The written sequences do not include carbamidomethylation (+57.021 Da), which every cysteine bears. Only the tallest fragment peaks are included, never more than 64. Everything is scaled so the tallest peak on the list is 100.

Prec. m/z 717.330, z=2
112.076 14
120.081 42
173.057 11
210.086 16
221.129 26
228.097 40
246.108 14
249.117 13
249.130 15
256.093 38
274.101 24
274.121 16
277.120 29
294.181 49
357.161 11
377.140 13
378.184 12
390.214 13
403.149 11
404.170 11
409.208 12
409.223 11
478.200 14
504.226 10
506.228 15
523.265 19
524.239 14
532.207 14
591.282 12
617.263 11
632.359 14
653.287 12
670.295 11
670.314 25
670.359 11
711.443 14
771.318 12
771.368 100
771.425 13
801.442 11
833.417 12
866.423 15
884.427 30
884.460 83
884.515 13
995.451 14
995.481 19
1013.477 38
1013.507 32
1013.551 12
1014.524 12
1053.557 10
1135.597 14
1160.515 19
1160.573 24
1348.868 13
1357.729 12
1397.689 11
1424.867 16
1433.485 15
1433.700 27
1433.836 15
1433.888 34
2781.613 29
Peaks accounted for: y2 +FK at 294.18 | y3 +D at 409.21 | y5 +FN at 670.31 | y6 +T at 771.37 | y7 +L at 884.46 | y8 +E at 1013.51 | y9 +F at 1160.57 | b2 +DG at 173.06 | b3 +T at 274.10 | y4-NH3 at 506.23 | y5-NH3 at 653.29 | y8-H2O at 995.48 | b3-H2O at 256.09 | b5-H2O at 532.21 | a3 at 246.11 | internal FE at 277.12 | imm. F at 120.08
Candidate: DGTFELTFNDFK
Certainty: 0.99
Mods: none; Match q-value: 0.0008

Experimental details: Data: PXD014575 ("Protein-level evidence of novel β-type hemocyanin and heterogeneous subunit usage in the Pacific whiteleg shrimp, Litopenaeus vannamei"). The biological material was derived from Penaeus vannamei. Recorded for this sample: material: hemolymph. For digestion, trypsin was used. The instrument was TripleTOF 5600.